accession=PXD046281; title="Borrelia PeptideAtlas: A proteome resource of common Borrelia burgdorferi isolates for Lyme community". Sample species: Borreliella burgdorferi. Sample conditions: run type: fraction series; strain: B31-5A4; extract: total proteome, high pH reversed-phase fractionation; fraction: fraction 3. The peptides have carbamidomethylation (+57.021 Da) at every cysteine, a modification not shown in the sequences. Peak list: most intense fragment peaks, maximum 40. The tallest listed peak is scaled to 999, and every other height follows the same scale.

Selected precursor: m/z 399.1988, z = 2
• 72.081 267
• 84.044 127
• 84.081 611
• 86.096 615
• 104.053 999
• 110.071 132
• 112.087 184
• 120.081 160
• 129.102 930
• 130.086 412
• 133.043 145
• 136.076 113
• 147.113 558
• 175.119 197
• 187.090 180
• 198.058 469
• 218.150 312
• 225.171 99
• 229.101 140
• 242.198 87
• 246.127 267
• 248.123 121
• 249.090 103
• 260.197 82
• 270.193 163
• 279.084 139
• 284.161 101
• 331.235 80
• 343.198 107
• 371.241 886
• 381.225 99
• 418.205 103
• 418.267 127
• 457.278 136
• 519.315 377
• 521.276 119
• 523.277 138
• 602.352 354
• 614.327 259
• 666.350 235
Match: MM(ox)TSIAK 90% / M(ox)MTSIAK 10%
Localization is not certain.
Chemical formula: C32H60N8O11S2
Monoisotopic mass: 796.3823 Da
Intensity explained: 54%
Order taken from the database: none
Fragment ions (best match): 147.113 y1, 218.150 y2, 331.235 y3, 418.267 y4, 519.315 y5, 666.350 y6, 279.084 b2, 129.102 y1-H2O, 130.086 y1-NH3, 602.352 y6-CH4SO, 84.081 imm K-NH3, 86.096 imm L/I, 104.053 imm M